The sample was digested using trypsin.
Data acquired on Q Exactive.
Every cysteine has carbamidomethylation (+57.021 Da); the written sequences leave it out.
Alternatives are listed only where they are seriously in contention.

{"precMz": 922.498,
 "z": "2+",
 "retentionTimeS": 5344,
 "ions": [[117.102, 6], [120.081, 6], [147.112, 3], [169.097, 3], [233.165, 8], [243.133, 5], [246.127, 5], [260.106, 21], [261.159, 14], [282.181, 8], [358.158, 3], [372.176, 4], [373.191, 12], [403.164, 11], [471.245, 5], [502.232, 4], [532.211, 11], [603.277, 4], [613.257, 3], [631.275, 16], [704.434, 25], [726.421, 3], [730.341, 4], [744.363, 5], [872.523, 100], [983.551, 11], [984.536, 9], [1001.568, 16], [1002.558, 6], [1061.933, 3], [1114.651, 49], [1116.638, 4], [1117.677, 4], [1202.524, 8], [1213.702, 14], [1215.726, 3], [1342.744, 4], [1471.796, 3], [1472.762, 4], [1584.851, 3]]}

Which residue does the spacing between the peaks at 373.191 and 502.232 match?
Observed 129.041, residue mass 129.043, matched to glutamate (E).

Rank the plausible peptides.
VCLEEVLEPAPSFLLK 99%

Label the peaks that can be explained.
120.081: immonium F
147.112: y1
169.097: internal PA
233.165: internal FL-28
243.133: internal LE
260.106: b2
261.159: internal FL
358.158: internal EEV
372.176: internal LEE
373.191: b3
403.164: internal CLE
471.245: internal LEEV
502.232: b4
603.277: a5
613.257: b5-18
631.275: b5
704.434: y6
730.341: b6
872.523: y8
983.551: y9-18
984.536: y9-17
1001.568: y9
1114.651: y10
1213.702: y11
1342.744: y12
1471.796: y13

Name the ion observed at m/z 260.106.
m/z 260.106, ion b2, the first 2 residues (VC), charge 1+.